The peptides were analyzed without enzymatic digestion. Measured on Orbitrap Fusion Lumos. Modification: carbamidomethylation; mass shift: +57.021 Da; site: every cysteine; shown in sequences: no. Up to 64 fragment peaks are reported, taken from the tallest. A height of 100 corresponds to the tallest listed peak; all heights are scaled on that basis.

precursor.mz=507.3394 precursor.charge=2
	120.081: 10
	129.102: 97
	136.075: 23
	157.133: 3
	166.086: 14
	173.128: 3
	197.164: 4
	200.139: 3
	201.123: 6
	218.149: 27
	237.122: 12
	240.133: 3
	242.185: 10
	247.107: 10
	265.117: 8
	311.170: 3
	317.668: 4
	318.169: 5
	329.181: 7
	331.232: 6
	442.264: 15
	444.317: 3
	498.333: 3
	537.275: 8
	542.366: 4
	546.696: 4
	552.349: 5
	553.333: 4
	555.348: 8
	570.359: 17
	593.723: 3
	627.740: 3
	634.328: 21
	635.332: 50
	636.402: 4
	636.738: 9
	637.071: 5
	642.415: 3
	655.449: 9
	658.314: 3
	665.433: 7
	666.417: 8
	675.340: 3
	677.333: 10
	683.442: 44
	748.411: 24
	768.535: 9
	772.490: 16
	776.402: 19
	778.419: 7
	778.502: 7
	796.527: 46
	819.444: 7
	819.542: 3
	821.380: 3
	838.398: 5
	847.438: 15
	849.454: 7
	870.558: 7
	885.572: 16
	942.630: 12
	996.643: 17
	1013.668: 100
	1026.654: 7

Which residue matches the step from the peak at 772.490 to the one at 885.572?
The match is leucine or isoleucine (L/I): gap 113.082, residue mass 113.084.

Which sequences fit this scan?
KLNTIIIKA [99%]

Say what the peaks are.
200.139: y2-H2O; 201.123: y2-NH3; 218.149: y2; 242.185: b2; 311.170: int. LNT-H2O; 329.181: int. LNT; 331.232: y3; 442.264: int. LNTI; 444.317: y4; 498.333: p-H2O^2; 542.366: a5; 552.349: b5-H2O; 553.333: b5-NH3; 570.359: b5; 655.449: a6; 665.433: b6-H2O; 666.417: b6-NH3; 683.442: b6; 768.535: a7; 772.490: y7; 796.527: b7; 885.572: y8; 1013.668: p

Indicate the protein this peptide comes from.
Protein TASOR (TASOR, Q9UK61, Homo sapiens), residues 1084 to 1092.

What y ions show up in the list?
y2, y3, y4, y7 and y8.

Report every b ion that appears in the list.
b2, b5, b6 and b7.

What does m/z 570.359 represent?
The identity of the m/z 570.359 peak is b5: the first 5 residues (KLNTI), charge 1+.